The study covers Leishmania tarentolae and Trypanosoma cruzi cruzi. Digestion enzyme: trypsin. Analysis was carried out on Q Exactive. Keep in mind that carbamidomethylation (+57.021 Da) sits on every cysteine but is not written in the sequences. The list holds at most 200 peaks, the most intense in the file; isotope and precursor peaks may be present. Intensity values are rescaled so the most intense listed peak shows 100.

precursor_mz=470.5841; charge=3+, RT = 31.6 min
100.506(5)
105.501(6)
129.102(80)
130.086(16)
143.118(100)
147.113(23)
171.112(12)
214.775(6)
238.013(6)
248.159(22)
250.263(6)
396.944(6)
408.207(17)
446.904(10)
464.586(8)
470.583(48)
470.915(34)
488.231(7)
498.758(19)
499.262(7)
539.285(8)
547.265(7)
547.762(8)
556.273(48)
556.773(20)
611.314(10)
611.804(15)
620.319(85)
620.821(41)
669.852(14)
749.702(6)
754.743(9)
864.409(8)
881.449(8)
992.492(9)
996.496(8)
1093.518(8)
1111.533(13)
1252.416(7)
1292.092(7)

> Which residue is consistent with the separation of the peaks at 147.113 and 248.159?
The difference is 101.046, which corresponds to threonine (T), residue mass 101.048.

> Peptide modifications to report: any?
No, there is none to report.

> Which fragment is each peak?
147.113 y(1), 248.159 y(2), 539.285 y(4), 996.496 y(8), 498.758 y(8)^2, 1111.533 y(9), 556.273 y(9)^2, 620.319 y(10)^2, 669.852 y(11)^2, 446.904 y(11)^3, 171.112 b(2), 129.102 y(1)-H2O, 130.086 y(1)-NH3, 1093.518 y(9)-H2O, 547.265 y(9)-H2O^2, 547.762 y(9)-NH3^2, 611.314 y(10)-H2O^2, 611.804 y(10)-NH3^2, 143.118 a(2), 464.586 prec-H2O^3, 470.583 prec^3, 470.915 prec^3 iso1, 499.262 y(8)^2 iso1, 556.773 y(9)^2 iso1, 620.821 y(10)^2 iso1

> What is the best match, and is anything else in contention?
  AVKDSVRDYQTK (confident, 99%)